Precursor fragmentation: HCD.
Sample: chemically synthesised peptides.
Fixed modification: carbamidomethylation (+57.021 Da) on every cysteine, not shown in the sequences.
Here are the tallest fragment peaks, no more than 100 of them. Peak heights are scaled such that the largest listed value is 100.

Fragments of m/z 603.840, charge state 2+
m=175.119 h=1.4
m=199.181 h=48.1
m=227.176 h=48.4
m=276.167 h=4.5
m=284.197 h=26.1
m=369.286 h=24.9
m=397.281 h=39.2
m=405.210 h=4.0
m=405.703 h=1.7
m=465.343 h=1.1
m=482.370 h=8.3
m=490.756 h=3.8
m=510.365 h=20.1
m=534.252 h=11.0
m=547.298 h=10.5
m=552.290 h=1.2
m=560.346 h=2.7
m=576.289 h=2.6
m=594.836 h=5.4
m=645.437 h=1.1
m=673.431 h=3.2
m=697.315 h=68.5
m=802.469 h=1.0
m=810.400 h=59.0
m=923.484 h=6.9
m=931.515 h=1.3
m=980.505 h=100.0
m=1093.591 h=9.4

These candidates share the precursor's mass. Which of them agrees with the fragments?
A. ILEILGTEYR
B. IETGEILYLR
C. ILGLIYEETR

Option C.

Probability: 99%
Identified fragments: 175.12: y1, 199.18: a2, 227.18: b2, 276.17: y2, 284.20: b3, 369.29: a4, 397.28: b4, 405.21: y3, 405.70: y6^2, 482.37: a5, 490.76: y8^2, 510.37: b5, 534.25: y4, 547.30: y9^2, 594.84: prec-H2O^2, 645.44: a6, 673.43: b6, 697.32: y5, 802.47: b7, 810.40: y6, 923.48: y7, 931.52: b8, 980.51: y8, 1093.59: y9